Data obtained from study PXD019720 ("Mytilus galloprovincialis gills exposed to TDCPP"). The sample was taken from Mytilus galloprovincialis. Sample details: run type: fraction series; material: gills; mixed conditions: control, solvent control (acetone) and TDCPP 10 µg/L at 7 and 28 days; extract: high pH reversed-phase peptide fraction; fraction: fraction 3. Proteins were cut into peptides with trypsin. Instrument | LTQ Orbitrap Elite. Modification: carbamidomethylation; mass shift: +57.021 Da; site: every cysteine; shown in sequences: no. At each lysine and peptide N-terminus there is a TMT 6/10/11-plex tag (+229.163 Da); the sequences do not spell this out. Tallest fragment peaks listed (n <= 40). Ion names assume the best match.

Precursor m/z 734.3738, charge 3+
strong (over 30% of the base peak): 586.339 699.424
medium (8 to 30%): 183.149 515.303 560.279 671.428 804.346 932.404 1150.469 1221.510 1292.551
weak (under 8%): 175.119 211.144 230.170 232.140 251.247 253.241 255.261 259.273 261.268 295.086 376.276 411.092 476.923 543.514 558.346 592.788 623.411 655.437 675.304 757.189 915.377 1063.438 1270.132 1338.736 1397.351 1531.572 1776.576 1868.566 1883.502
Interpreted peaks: 699.424 b5, 586.339 b4, 515.303 b3, 804.346 y7, 1150.469 y10, 1292.551 y12, 560.279 y5, 183.149 internal LP-CO, 1221.510 y11, 932.404 y8, 671.428 a5, 915.377 y8-NH3, 230.170 whole tag, 1063.438 y9, 211.144 internal LP, 675.304 y6, 558.346 a4, 175.119 y1, 232.140 y2
Possible peptides:
  VADALPLAASMQEDEQAGR [0.99]
Modified residues: only the fixed ones
Elemental formula: C89[13C]4H154N25[15N]O33S
Calculated monoisotopic mass: 2200.0997 Da
Precursor error: -0.1 ppm
Matched intensity: 77%
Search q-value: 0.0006
Protein: Vesicle-trafficking protein SEC22b (MGAL_10B072626, A0A8B6CZA2)
Protein positions: 10-28
Taxon: Mytilus galloprovincialis
Residues whose order the peaks leave open: V1-D3, P6-L7, E15-A17